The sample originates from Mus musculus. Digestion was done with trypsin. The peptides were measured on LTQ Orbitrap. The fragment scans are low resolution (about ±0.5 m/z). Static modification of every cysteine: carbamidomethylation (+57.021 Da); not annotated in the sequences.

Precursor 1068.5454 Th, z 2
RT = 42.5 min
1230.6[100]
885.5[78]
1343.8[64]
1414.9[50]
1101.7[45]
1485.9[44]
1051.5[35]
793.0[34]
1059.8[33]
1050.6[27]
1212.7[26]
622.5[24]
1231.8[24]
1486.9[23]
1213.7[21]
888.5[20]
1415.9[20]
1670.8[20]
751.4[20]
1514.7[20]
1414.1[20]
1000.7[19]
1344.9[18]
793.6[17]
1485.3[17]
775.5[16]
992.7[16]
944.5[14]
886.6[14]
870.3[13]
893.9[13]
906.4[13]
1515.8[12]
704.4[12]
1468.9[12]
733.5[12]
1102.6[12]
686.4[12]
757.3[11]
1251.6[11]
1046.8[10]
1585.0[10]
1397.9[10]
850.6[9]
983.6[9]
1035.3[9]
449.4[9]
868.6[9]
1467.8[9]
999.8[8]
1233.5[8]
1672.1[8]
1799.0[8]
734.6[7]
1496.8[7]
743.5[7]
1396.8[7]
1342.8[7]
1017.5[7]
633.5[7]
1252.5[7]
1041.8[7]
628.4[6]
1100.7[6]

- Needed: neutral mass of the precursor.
  Result 2135.076 Da; calc: (m/z − 1.00728) × 2.

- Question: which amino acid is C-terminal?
  Lysine, i.e. K.

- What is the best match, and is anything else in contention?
  FTTSDVAAIETDK[+6.0201]EGVQNAK[+6.0201] (very strong, 99%)

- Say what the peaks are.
  1230.6 y11, 885.5 y8, 1343.8 y12, 1414.9 y13, 1101.7 y10, 1485.9 y14, 793.0 y15++, 1059.8 precursor-H2O++, 1212.7 y11-H2O, 622.5 y6, 1486.9 y14 iso1, 888.5 b9-H2O, 1415.9 y13 iso1, 1670.8 b16, 751.4 y7, 1514.7 b14, 1000.7 y9, 1344.9 y12 iso1, 775.5 b8-H2O, 992.7 b19++, 944.5 y18++, 886.6 y8 iso1, 906.4 b9, 1515.8 b14 iso1, 704.4 b7-H2O, 1468.9 y14-NH3, 733.5 y7-H2O, 1102.6 y10 iso1, 1251.6 b12, 1585.0 y15, 1397.9 y13-NH3, 850.6 y16++, 983.6 y9-NH3, 449.4 y4-NH3, 868.6 y8-NH3, 1467.8 y14-H2O, 1233.5 b12-H2O, 1799.0 b17, 734.6 y7-H2O iso1, 1496.8 b14-H2O, 743.5 y14++, 1396.8 y13-H2O, 1017.5 b10-H2O, 633.5 b6-H2O, 1252.5 b12 iso1

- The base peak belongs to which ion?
  m/z 1230.6 represents y11, namely the last 11 residues (ETDKEGVQNAK), charge 1+.

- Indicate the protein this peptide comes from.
  Hexokinase-1 (Hk1, P17710), residues 390 to 409.